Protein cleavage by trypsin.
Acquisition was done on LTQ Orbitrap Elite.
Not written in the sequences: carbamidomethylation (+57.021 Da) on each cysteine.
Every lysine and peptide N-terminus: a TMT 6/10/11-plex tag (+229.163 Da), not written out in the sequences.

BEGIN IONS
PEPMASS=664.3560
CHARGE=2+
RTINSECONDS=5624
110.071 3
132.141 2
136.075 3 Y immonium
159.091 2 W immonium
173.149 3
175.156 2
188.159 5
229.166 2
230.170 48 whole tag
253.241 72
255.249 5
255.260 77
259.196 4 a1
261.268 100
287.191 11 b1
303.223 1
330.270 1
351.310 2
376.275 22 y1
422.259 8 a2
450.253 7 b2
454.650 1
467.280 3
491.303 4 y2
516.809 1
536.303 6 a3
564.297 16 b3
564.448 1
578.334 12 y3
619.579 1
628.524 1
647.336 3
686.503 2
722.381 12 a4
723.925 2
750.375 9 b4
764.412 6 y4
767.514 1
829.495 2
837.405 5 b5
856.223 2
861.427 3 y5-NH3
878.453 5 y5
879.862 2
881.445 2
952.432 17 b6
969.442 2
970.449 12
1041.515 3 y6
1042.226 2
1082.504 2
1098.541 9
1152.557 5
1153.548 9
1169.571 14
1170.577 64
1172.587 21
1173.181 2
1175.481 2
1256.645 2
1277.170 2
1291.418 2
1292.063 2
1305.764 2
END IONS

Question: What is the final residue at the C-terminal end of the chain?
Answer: Lysine, K.

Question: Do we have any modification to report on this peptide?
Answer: No, none.

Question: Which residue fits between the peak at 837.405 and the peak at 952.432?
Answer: The gap equals 115.027 and corresponds to aspartate (D), which has a residue mass of 115.027.

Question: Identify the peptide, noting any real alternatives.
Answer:
#1 GYNWSDK - 0.99

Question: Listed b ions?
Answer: b1, b2, b3, b4, b5 and b6.

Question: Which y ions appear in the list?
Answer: y1, y2, y3, y4, y5 and y6.

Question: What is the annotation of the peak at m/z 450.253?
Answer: The peak at m/z 450.253 is assigned to b2, which represents the first 2 residues (GY), charge 1+.